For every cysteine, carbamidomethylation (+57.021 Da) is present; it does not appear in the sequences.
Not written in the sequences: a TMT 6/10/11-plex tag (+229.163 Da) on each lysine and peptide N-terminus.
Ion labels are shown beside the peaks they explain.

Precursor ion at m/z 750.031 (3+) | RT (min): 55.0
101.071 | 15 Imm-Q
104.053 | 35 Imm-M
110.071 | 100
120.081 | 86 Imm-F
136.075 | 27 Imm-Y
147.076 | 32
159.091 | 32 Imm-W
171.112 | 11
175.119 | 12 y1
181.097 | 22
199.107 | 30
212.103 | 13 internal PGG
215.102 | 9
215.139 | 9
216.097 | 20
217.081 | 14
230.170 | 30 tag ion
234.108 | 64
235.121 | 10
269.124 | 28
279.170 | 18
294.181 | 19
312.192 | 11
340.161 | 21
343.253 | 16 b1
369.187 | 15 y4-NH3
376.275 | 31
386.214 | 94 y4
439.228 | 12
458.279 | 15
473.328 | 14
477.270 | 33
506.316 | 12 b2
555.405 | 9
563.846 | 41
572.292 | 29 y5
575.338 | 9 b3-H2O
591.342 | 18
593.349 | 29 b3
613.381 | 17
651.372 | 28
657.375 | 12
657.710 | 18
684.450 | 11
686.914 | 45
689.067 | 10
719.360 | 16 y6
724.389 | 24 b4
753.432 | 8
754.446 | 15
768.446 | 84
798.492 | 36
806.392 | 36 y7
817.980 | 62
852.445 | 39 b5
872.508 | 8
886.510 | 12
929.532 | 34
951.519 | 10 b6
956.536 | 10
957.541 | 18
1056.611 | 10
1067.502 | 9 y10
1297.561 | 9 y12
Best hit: LYSMQVDDGGFSFWPGGR, 0.99
PTMs: only the fixed ones
Molecular formula: C100[13C]4H147N24[15N]O29S
Backbone bonds with an ion: 12 of 17
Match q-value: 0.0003
From protein: Alpha-2-macroglobulin family protein (E8L03_03960, A0ABX6NE97)
Precursor neutral mass: 2247.071 Da

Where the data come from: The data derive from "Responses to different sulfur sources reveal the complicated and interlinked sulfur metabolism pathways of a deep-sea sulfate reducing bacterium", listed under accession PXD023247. Sample origin: Oceanidesulfovibrio marinus. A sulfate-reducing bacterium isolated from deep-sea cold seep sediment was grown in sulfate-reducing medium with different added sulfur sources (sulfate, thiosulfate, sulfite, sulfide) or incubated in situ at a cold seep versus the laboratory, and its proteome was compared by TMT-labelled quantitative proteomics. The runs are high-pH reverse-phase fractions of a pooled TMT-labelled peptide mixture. Enzyme: trypsin. Data were collected with HCD fragmentation on Q Exactive Plus.